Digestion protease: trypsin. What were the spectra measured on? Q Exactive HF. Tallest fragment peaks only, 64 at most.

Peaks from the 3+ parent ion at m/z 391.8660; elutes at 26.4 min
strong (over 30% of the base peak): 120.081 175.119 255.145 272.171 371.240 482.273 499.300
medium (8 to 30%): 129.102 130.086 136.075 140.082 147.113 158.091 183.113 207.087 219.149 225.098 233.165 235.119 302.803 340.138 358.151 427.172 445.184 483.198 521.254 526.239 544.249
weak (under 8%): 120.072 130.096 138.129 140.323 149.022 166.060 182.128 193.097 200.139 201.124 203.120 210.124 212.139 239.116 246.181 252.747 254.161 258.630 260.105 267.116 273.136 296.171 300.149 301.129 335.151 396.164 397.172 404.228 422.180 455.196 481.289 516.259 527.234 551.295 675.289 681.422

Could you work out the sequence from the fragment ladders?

From precursor m/z 391.8660 and charge 3+, the neutral mass comes to 1172.576 Da.

y-ion series, C-terminus onward, starting at 19.018 (water plus a proton):
y1 175.119: +156.101 = R
y2 272.171: +97.052 = P
y3 371.240: +99.069 = V
y4 499.300: +128.060 = Q
Delta mass, final y ion to intact peptide (MH+): 674.28 = unidentified residues

Beginning at a proton (1.007), read the b ions from the N-terminus:
b(n) 358.151: +357.144 = unidentified residues
b(n) 445.184: +87.033 = S
b(n) 544.249: +99.065 = V
b(n) 675.289: +131.040 = M

Sequence with mass gaps: [gap 357.144]SVMQVPR.

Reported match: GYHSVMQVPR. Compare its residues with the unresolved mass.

357.144 = GYH (calculated 357.144)
The peptide's calculated mass is 1172.576 Da.

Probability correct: 0.99
Annotation:
175.119: y1 +R
272.171: y2 +P
371.240: y3 +V
499.300: y4 +Q
358.151: b3 +GYH
445.184: b4 +S
544.249: b5 +V
675.289: b6 +M
158.091: y1-17
254.161: y2-18
255.145: y2-17
481.289: y4-18
482.273: y4-17
340.138: b3-18
427.172: b4-18
526.239: b5-18
193.097: a2
516.259: a5
207.087: internal HS-18
225.098: internal HS
260.105: internal MQ
273.136: internal YH-28
301.129: internal YH
136.075: immonium Y